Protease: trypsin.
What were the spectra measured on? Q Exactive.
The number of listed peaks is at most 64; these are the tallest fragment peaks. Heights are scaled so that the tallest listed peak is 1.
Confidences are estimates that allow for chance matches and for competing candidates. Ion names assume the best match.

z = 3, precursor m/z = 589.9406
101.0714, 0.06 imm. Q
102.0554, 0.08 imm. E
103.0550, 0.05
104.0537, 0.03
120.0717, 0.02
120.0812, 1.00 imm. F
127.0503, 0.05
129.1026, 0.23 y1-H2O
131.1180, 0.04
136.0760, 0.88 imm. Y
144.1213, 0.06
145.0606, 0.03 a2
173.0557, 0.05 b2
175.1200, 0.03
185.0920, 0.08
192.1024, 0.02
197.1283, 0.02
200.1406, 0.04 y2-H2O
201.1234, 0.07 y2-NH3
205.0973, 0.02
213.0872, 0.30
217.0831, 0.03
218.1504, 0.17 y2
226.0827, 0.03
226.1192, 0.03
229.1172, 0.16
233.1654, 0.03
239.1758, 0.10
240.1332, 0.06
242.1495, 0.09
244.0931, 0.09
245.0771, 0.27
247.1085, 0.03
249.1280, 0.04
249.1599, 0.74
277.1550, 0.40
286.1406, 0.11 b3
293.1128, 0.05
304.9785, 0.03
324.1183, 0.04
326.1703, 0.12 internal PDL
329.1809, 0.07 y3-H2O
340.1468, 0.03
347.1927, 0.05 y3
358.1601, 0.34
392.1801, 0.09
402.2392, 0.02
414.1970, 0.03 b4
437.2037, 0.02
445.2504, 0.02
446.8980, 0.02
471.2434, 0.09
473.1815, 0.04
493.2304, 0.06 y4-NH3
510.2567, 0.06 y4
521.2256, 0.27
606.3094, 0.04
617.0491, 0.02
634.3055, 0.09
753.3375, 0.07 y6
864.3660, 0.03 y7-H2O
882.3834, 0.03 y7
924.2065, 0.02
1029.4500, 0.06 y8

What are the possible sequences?
GDIQPDLFENEYEAK (0.99)

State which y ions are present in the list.
y2, y3, y4, y6, y7 and y8.